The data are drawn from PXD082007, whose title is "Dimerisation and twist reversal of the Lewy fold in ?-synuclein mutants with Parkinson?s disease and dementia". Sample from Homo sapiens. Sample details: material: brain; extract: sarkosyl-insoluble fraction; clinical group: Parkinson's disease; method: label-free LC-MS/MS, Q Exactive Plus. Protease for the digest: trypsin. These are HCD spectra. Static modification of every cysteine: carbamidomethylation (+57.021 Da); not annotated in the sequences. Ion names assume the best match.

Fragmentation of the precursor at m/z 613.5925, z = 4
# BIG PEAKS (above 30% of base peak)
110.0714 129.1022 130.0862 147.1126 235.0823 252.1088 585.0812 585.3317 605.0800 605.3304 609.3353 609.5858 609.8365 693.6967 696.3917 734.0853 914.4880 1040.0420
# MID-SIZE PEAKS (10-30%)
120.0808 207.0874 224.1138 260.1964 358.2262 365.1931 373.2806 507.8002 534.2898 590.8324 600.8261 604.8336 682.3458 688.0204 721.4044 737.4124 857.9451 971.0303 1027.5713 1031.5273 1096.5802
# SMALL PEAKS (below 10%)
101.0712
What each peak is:
147.1126 → y1
260.1964 → y2
373.2806 → y3
358.2262 → y6^2
507.8002 → y9^2
721.4044 → y13^2
696.3917 → y18^3
734.0853 → y19^3
585.0812 → y20^4
252.1088 → b2
365.1931 → b3
534.2898 → b9^2
590.8324 → b10^2
1040.0420 → b18^2
693.6967 → b18^3
1096.5802 → b19^2
129.1022 → y1-H2O
130.0862 → y1-NH3
235.0823 → b2-NH3
1031.5273 → b18-NH3^2
224.1138 → a2
609.3353 → precursor-NH3^4
101.0712 → immonium Q
110.0714 → immonium H
120.0808 → immonium F
585.3317 → y20^4+i
609.5858 → precursor-NH3^4+i
609.8365 → precursor-NH3^4+2i
Rank 1: NHIFRLTQGLQEALDRADLLK
Match confidence: very strong
Calculated monoisotopic mass: 2450.3394 Da; Mass error: +0.6 ppm; Cleavages seen: 11 of 20; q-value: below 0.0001; Protein: Citron Rho-interacting kinase (CIT, O14578); Residues: 1168-1188; Taxon: Homo sapiens